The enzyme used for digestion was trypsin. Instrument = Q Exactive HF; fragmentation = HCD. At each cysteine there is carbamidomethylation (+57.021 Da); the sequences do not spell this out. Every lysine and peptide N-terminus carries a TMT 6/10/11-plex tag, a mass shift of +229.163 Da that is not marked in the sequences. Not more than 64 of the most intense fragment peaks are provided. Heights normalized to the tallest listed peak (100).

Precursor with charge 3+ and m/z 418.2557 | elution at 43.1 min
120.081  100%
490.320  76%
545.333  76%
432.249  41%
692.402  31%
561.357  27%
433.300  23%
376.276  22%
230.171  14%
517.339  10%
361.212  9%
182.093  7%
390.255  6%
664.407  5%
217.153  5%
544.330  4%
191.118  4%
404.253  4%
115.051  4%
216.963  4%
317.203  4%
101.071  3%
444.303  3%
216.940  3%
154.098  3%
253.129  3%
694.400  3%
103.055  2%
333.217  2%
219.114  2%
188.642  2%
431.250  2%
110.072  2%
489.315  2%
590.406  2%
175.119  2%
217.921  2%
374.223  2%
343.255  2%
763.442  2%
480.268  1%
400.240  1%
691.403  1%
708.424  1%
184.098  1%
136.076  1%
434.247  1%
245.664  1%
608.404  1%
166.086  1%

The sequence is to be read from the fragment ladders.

The precursor's neutral mass is 1251.745 Da, given m/z 418.2557 and charge 3+.

In the y series, reading runs from the C-terminus and begins at water plus a proton (19.018):
y1 376.276: +357.258 = K(+229.16)
y2 433.300: +57.024 = G
y3 490.320: +57.020 = G
y4 561.357: +71.037 = A
y5 708.424: +147.067 = F
How far from the last y ion to MH+? 544.33 = a gap, left open

The b ladder begins at 1.007 (a proton) and is read from the N-terminus:
b1 361.212: +360.205 = M with the terminal +229.16
b2 432.249: +71.037 = A
b3 545.333: +113.084 = L/I
b4 692.402: +147.069 = F
b5 763.442: +71.040 = A
Beyond the last b ion, up to the whole peptide (MH+, less water): 471.30 = possibly K(+229.16) + N

The peptide matched here is MALFAGGK; its mass is calculated as 1251.742 Da. The mass differences alone cannot distinguish L from I.

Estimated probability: 0.99
Peaks accounted for: 120.081 is immonium F, 490.320 is y3, 545.333 is b3, 432.249 is b2, 692.402 is b4, 561.357 is y4, 433.300 is y2, 376.276 is y1, 230.171 is cleaved tag, 517.339 is a3, 361.212 is b1, 664.407 is a4, 217.153 is y2^2, 544.330 is y4-NH3, 191.118 is internal FA-CO, 404.253 is a2, 115.051 is internal GG, 333.217 is a1, 219.114 is internal FA, 188.642 is y1^2, 763.442 is b5, 691.403 is y5-NH3, 708.424 is y5, 245.664 is y3^2